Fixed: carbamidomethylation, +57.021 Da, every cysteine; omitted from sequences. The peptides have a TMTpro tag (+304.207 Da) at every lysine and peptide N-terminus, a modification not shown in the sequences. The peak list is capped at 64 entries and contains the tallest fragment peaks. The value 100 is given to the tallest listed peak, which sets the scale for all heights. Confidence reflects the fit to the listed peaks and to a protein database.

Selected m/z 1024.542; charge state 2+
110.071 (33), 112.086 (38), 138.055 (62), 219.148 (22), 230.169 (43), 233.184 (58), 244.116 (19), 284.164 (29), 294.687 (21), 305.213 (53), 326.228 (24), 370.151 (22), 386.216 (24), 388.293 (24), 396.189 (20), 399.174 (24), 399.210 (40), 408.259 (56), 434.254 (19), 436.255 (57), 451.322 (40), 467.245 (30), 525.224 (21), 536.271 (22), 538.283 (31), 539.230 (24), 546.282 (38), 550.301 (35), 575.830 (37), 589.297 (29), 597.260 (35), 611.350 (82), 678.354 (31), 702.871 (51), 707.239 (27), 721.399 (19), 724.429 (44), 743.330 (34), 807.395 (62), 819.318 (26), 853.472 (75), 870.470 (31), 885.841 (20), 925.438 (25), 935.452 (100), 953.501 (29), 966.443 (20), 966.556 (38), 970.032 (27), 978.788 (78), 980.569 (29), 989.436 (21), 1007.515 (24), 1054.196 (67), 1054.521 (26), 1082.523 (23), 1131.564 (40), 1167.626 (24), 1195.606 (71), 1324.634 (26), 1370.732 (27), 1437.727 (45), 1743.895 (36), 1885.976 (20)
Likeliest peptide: MNQEQFIELCK (confidence 99%)
Formula: C77[13C]14H148N18[15N]4O26S2
Calculated monoisotopic mass: 2047.0728 Da
Source protein: TBC1 domain family member 9B (TBC1D9B, Q66K14)
Species: Homo sapiens
Measured neutral mass: 2047.069 Da
Residues the ladder does not order: none
Fragment ions:
ion	m/z
cleaved tag	305.213
a1	408.259
b1	436.255
y1	451.322
b2	550.301
y2	611.350
b3	678.354
y3	724.429
b4	807.395
y4	853.472
b5	935.452
y5	966.556
a6	1054.521
b6	1082.523
b7	1195.606
b8	1324.634
y8	1370.732
b9	1437.727

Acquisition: The origin of the sample is Homo sapiens. Conditions of this sample: run type: fraction series; material: spinal cord tissue; extract: high-pH reversed-phase peptide fraction; fraction: 86. Proteins were cut into peptides with trypsin. Acquisition: HCD on Orbitrap Astral.